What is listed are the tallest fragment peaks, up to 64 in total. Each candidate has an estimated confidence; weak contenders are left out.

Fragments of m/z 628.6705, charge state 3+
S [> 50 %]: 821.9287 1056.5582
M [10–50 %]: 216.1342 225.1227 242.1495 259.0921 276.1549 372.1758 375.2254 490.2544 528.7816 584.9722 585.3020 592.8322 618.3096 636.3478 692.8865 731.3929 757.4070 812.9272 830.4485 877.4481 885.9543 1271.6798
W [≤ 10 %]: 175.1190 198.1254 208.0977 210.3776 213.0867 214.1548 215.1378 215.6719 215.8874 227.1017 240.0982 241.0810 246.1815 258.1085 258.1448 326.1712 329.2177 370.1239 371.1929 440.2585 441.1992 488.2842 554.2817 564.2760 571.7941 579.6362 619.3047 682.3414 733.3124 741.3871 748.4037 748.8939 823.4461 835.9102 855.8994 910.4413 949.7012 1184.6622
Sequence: LQEELSKPEVIQDVEK
Chance of being right: 0.99
Competing matches: none found
PTMs: none | Elemental formula: C82H138N20O30 | Calculated monoisotopic mass: 1882.9888 Da | Protein match: Peptide chain release factor 1 (prfA, O67032) | Position in protein: 20-35 | Organism: Aquifex aeolicus | Residues the ladder does not order: P8-V10, E15-K16
Assigned peaks: 1056.5582 y9; 821.9287 y14^2; 242.1495 b2; 877.4481 y15-NH3^2; 216.1342 int(SK); 757.4070 y13^2; 225.1227 b2-NH3; 812.9272 y14-H2O^2; 528.7816 y9^2; 885.9543 y15^2; 731.3929 y6; 692.8865 y12^2; 618.3096 y5; 490.2544 y4; 276.1549 y2; 1271.6798 y11; 372.1758 int(EEL); 259.0921 int(EE); 375.2254 y3; 592.8322 y10^2; 636.3478 y11^2; 748.4037 y13-H2O^2; 748.8939 y13-NH3^2; 326.1712 int(PEV); 1184.6622 y10; 258.1448 y2-H2O; 214.1548 a2; 241.0810 int(EE-H2O); 329.2177 int(LSK); 682.3414 b6-H2O; 227.1017 int(PE); 240.0982 int(QE-H2O); 258.1085 int(QE); 371.1929 b3; 198.1254 int(SK-H2O)

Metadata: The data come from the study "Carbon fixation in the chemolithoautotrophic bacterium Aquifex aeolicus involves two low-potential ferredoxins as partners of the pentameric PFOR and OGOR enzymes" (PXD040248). Sample origin: Aquifex aeolicus. Experimental condition: strain: VF5; material: cells; medium: SME mineral medium with H2/CO2 and thiosulfate; time: late exponential phase; extract: soluble fraction. Proteins were proteolysed with trypsin. Fragmentation: HCD; instrument: Q Exactive.